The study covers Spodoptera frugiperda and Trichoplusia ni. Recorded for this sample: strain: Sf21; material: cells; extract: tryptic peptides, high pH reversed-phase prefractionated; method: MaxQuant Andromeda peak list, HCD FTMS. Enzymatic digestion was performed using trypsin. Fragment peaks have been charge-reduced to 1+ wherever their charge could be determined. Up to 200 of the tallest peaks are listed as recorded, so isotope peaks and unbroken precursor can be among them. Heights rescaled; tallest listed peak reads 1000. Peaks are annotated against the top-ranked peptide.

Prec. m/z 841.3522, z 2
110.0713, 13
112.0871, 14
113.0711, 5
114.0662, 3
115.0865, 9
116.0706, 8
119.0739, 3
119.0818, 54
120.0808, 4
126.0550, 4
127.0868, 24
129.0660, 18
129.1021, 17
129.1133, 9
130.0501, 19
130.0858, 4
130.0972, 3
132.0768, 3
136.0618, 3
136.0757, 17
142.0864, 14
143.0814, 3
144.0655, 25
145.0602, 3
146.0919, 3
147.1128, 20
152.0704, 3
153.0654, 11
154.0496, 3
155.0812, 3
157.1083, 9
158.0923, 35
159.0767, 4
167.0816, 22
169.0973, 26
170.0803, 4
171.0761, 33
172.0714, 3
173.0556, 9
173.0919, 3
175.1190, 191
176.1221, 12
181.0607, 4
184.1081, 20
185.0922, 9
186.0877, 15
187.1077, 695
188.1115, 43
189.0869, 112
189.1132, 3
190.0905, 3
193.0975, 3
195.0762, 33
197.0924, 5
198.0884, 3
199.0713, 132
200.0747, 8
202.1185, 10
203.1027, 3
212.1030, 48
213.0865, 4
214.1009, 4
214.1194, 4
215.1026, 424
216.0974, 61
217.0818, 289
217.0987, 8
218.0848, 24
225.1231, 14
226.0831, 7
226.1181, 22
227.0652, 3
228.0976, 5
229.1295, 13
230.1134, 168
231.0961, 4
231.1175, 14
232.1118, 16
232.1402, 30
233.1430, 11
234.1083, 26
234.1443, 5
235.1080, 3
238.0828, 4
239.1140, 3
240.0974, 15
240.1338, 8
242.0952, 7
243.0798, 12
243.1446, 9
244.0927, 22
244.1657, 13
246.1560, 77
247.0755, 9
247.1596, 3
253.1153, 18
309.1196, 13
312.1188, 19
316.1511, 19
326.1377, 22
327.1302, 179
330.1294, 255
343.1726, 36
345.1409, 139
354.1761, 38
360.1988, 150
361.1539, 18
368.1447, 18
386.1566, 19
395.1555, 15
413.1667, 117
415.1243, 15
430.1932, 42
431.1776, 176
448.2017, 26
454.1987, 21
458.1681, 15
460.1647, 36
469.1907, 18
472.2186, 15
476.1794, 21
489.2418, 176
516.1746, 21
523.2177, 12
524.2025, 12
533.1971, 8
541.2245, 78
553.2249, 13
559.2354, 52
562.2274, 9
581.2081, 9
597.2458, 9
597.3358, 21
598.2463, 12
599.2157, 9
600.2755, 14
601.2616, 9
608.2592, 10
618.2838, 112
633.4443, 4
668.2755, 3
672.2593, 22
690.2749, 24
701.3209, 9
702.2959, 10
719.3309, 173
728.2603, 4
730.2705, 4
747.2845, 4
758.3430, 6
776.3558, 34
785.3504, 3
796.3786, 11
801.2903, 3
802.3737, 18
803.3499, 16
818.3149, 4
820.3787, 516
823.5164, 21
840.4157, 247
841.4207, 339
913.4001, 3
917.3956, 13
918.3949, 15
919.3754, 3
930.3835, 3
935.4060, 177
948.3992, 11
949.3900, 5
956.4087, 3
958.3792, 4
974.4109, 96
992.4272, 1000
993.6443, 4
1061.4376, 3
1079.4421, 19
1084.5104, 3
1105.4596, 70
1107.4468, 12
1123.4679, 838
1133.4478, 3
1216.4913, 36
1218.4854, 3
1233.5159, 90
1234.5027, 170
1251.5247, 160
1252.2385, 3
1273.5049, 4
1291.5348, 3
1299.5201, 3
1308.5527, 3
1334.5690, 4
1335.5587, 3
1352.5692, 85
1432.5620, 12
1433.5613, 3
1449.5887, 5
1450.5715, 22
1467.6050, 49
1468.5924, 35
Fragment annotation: y1 at 175.1190, y2 at 246.1560, y3 at 360.1988, y4 at 489.2418, y5 at 618.2838, y6 at 719.3309, y7 at 820.3787, y8 at 935.4060, y9 at 992.4272, y10 at 1123.4679, y11 at 1251.5247, y12 at 1352.5692, y13 at 1467.6050, b2 at 215.1026, b3 at 330.1294, b4 at 431.1776, b5 at 559.2354, b6 at 690.2749, y1-H2O at 157.1083, y1-NH3 at 158.0923, y2-NH3 at 229.1295, y3-NH3 at 343.1726, y4-NH3 at 472.2186, y5-H2O at 600.2755, y5-NH3 at 601.2616, y6-H2O at 701.3209, y7-H2O at 802.3737, y7-NH3 at 803.3499, y8-H2O at 917.3956, y9-H2O at 974.4109, y10-H2O at 1105.4596, y11-H2O at 1233.5159, y11-NH3 at 1234.5027, y12-H2O at 1334.5690, y12-NH3++ at 668.2755, y13-H2O at 1449.5887, y13-NH3 at 1450.5715, b2-H2O at 197.0924, b3-H2O at 312.1188, b4-H2O at 413.1667, b5-H2O at 541.2245, b6-H2O at 672.2593, b7-NH3 at 730.2705, a2 at 187.1077, internal-GD-CO at 145.0602, internal-GD at 173.0556, internal-TT-H2O at 185.0922, internal-NA at 186.0877, internal-DT-CO at 189.0869, internal-DT-H2O at 199.0713, internal-TQ-CO at 202.1185, internal-TT at 203.1027, internal-TQ-H2O at 212.1030, internal-TE-H2O at 213.0865, internal-EN-CO at 216.0974, internal-DT at 217.0818, internal-EN-H2O at 226.0831, internal-TQ at 230.1134, internal-TE at 231.0961, internal-EN at 244.0927, internal-VDT at 316.1511, internal-DTQ-H2O at 327.1302, internal-DTQ at 345.1409, internal-TQM at 361.1539, internal-DTQM at 476.1794, imm(R-NH3) at 112.0871, imm(R) at 129.1133, y1 isotope at 176.1221, a2 isotope at 188.1115, a2 2nd isotope at 189.1132, internal-DT-CO isotope at 190.0905, internal-DT-H2O isotope at 200.0747, internal-EN-CO isotope at 217.0987, internal-DT isotope at 218.0848, internal-TQ isotope at 231.1175, y2 isotope at 247.1596, y8-H2O isotope at 918.3949
Assignment: DVDTQMGDTTEENAR
Confidence in the match: 0.99
Next best: nothing close
Elemental formula: C64H104N20O31S; Calculated monoisotopic mass: 1680.6897 Da; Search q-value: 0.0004; Observed mass: 1680.690 Da; Residues whose order the peaks leave open: D1-V2